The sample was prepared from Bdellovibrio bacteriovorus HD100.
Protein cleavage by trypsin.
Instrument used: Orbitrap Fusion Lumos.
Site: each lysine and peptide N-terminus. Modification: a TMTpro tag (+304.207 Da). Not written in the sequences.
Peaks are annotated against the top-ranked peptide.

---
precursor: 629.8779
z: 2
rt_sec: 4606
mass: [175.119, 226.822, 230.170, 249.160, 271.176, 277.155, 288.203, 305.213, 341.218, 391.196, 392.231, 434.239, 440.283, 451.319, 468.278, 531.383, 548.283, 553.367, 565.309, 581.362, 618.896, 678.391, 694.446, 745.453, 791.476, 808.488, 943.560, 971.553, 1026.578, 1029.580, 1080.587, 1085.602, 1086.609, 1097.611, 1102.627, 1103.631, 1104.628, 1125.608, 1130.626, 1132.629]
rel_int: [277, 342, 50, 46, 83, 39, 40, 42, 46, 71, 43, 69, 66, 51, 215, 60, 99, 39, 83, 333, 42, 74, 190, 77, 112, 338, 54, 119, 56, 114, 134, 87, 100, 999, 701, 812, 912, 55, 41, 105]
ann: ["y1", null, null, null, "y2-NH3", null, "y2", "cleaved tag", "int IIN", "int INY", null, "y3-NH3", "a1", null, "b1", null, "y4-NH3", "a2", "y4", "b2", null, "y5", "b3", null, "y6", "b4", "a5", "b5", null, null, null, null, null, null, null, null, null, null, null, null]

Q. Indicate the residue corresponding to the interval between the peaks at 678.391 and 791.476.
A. Subtraction gives 113.085, which matches the residue mass of leucine or isoleucine (L/I) (113.084).

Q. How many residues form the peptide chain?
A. 7 residues.

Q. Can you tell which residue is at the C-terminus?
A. It is arginine (R).

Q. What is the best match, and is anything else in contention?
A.
- YIINYLR - 0.99

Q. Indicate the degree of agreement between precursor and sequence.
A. The theoretical value, m/z 629.8776, yields a relative error of +0.5 ppm.

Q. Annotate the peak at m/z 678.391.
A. You are looking at y5 at m/z 678.391, which corresponds to the last 5 residues (INYLR), charge 1+.

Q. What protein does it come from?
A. Yip1 domain-containing protein (Bd1554, Q6MMR9), residues 25 to 31.

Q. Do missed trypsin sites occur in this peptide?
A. No, none.